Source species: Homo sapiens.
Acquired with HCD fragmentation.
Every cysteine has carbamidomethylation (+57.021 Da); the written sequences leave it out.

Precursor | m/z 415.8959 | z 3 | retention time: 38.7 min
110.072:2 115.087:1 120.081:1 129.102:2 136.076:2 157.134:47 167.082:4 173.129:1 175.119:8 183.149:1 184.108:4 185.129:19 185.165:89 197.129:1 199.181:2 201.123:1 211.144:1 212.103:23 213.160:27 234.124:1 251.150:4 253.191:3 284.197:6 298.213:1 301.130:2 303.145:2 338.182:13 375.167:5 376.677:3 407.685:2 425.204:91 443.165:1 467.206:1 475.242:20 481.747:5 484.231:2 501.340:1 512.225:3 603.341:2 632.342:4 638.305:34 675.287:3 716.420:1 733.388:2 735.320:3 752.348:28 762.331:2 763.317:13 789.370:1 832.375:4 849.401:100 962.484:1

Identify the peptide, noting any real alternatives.
* VLAIPNYHYR - 99%

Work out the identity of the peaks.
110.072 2 imm. H
115.087 1 unassigned
120.081 1 unassigned
129.102 2 unassigned
136.076 2 imm. Y
157.134 47 int(LA-CO)
167.082 4 unassigned
173.129 1 unassigned
175.119 8 y1
183.149 1 int(IP-CO)
184.108 4 int(PN-CO)
185.129 19 int(LA)
185.165 89 a2
197.129 1 unassigned
199.181 2 unassigned
201.123 1 unassigned
211.144 1 int(IP)
212.103 23 int(PN)
213.160 27 b2
234.124 1 unassigned
251.150 4 unassigned
253.191 3 unassigned
284.197 6 b3
298.213 1 int(LAI)
301.130 2 int(YH)
303.145 2 unassigned
338.182 13 y2
375.167 5 int(PNY)
376.677 3 y5++
407.685 2 unassigned
425.204 91 y6++
443.165 1 unassigned
467.206 1 unassigned
475.242 20 y3
481.747 5 y7++
484.231 2 unassigned
501.340 1 unassigned
512.225 3 int(PNYH)
603.341 2 unassigned
632.342 4 unassigned
638.305 34 y4
675.287 3 int(PNYHY)
716.420 1 unassigned
733.388 2 unassigned
735.320 3 y5-NH3
752.348 28 y5
762.331 2 unassigned
763.317 13 unassigned
789.370 1 unassigned
832.375 4 y6-NH3
849.401 100 y6
962.484 1 y7

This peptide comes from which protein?
Hydroperoxide isomerase ALOXE3 (ALOXE3, Q9BYJ1), residues 500 to 509.

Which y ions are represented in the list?
y1, y2, y3, y4, y5, y6 and y7.